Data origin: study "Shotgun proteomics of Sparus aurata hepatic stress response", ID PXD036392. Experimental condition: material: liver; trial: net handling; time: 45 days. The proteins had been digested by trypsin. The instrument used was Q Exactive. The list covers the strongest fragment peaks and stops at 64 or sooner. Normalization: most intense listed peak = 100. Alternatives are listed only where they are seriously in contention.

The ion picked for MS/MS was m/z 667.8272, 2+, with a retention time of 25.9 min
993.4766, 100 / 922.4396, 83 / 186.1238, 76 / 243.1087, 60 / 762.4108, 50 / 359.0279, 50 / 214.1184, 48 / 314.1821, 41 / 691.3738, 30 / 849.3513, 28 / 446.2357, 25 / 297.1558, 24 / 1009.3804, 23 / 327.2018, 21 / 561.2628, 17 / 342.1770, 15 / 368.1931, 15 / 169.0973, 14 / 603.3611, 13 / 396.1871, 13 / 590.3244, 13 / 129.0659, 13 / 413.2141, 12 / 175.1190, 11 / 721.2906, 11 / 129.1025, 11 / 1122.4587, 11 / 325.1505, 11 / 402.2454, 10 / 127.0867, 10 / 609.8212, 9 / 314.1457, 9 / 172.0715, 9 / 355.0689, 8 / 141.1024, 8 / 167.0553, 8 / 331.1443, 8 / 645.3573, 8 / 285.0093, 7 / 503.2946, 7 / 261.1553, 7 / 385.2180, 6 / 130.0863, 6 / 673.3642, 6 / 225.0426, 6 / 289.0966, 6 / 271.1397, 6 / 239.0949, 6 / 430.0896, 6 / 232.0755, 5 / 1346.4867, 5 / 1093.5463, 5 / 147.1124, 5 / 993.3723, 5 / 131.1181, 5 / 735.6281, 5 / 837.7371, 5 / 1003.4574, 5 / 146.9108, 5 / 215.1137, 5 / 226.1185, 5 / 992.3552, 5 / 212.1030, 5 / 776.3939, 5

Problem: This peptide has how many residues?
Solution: Number of residues: 14.

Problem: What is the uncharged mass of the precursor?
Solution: Result 1333.640 Da; calc: (m/z − 1.00728) × 2.

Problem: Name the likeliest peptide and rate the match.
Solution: AGNVAC[+57.0215]ATSTGGIR
Est. probability: 99%
Not ruled out: none in contention

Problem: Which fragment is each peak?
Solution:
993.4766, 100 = y10 / 922.4396, 83 = y9 / 186.1238, 76 = int NV-CO / 243.1087, 60 = b3 / 762.4108, 50 = y8 / 359.0279, 50 = unassigned / 214.1184, 48 = int NV / 314.1821, 41 = a4 / 691.3738, 30 = y7 / 849.3513, 28 = unassigned / 446.2357, 25 = unassigned / 297.1558, 24 = unassigned / 1009.3804, 23 = unassigned / 327.2018, 21 = unassigned / 561.2628, 17 = unassigned / 342.1770, 15 = b4 / 368.1931, 15 = unassigned / 169.0973, 14 = unassigned / 603.3611, 13 = unassigned / 396.1871, 13 = b5-NH3 / 590.3244, 13 = y6 / 129.0659, 13 = b2 / 413.2141, 12 = b5 / 175.1190, 11 = y1 / 721.2906, 11 = unassigned / 129.1025, 11 = unassigned / 1122.4587, 11 = unassigned / 325.1505, 11 = b4-NH3 / 402.2454, 10 = y4 / 127.0867, 10 = unassigned / 609.8212, 9 = unassigned / 314.1457, 9 = unassigned / 172.0715, 9 = int GN / 355.0689, 8 = unassigned / 141.1024, 8 = unassigned / 167.0553, 8 = unassigned / 331.1443, 8 = int VAC[+57.0215] / 645.3573, 8 = unassigned / 285.0093, 7 = unassigned / 503.2946, 7 = y5 / 261.1553, 7 = unassigned / 385.2180, 6 = y4-NH3 / 130.0863, 6 = unassigned / 673.3642, 6 = y7-H2O / 225.0426, 6 = unassigned / 289.0966, 6 = unassigned / 271.1397, 6 = int GNV / 239.0949, 6 = unassigned / 430.0896, 6 = unassigned / 232.0755, 5 = int AC[+57.0215] / 1346.4867, 5 = unassigned / 1093.5463, 5 = unassigned / 147.1124, 5 = unassigned / 993.3723, 5 = unassigned / 131.1181, 5 = unassigned / 735.6281, 5 = unassigned / 837.7371, 5 = unassigned / 1003.4574, 5 = unassigned / 146.9108, 5 = unassigned / 215.1137, 5 = a3 / 226.1185, 5 = unassigned / 992.3552, 5 = unassigned / 212.1030, 5 = unassigned / 776.3939, 5 = unassigned

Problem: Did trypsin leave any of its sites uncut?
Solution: No missed cleavages.